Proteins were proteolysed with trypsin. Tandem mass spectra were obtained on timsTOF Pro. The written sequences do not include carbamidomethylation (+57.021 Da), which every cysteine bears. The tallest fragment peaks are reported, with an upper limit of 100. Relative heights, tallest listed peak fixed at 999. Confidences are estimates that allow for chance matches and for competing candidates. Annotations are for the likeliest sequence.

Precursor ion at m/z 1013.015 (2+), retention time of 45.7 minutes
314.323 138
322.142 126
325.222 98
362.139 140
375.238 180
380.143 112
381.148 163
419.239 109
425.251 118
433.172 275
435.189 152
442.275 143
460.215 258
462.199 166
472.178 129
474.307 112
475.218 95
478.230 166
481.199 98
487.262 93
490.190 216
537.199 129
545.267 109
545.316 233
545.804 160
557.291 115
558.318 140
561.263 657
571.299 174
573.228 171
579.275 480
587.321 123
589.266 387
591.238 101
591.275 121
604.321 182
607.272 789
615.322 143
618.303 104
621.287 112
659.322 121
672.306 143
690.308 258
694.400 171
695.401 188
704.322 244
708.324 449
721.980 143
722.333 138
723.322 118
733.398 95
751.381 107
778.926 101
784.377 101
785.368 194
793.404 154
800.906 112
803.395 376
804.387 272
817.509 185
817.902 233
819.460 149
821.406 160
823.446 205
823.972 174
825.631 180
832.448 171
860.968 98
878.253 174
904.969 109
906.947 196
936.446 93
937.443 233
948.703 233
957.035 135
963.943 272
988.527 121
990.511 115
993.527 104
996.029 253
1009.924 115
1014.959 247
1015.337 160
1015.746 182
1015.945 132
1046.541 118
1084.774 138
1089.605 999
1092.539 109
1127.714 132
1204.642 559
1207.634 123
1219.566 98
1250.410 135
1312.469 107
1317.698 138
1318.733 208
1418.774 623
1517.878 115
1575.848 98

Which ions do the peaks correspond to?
{"y3": 375.238, "y4": 474.307, "y6": 694.400, "y10": 1089.605, "y10++": 545.316, "y11": 1204.642, "y12": 1317.698, "y13": 1418.774, "y16++": 823.446, "y17++": 904.969, "b3": 380.143, "b6": 607.272, "b7": 708.324, "b8": 821.406, "b9": 936.446, "y15-H2O++": 778.926, "b3-H2O": 362.139, "b4-H2O": 433.172, "b5-H2O": 490.190, "b6-H2O": 589.266, "b7-H2O": 690.308, "b8-H2O": 803.395, "int SYA": 322.142}

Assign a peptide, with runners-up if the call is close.
* ESYAGVTLDPQGIYGVISR (confidence 99%)

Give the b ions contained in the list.
b3, b6, b7, b8 and b9.

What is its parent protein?
Complement C5 (JEQ12_008673, A0A836D8J7), residues 1058 to 1076.